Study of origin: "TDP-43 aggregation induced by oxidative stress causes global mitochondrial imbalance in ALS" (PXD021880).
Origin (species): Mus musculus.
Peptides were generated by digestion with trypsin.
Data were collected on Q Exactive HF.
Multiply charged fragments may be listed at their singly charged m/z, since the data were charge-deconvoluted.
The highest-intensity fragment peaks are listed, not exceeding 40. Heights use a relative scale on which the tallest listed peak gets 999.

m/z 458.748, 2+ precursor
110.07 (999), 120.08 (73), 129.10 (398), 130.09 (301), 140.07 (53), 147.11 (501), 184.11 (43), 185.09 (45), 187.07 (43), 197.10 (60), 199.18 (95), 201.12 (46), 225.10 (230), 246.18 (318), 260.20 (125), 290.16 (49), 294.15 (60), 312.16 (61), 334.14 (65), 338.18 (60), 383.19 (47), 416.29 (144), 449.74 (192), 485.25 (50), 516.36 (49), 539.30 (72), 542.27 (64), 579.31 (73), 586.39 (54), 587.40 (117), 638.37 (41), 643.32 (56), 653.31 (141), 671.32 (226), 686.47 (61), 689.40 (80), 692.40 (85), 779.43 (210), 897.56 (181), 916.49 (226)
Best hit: HSLFGEVK, 0.99
Modified residues: none
Elemental formula: C42H65N11O12
Intensity explained: 77%
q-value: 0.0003
Taxon: Mus musculus
Peak labels:
110.07 imm(H)
120.08 imm(F)
129.10 y1-H2O
130.09 y1-NH3
147.11 y1
187.07 int. GE
197.10 a2
201.12 int. SL
225.10 b2
246.18 y2
290.16 y5(2+)
334.14 int. FGE
338.18 b3
449.74 precursor-H2O(2+)
485.25 b4
542.27 b5
579.31 y5
643.32 a6
653.31 b6-H2O
671.32 b6
692.40 y6
779.43 y7
916.49 precursor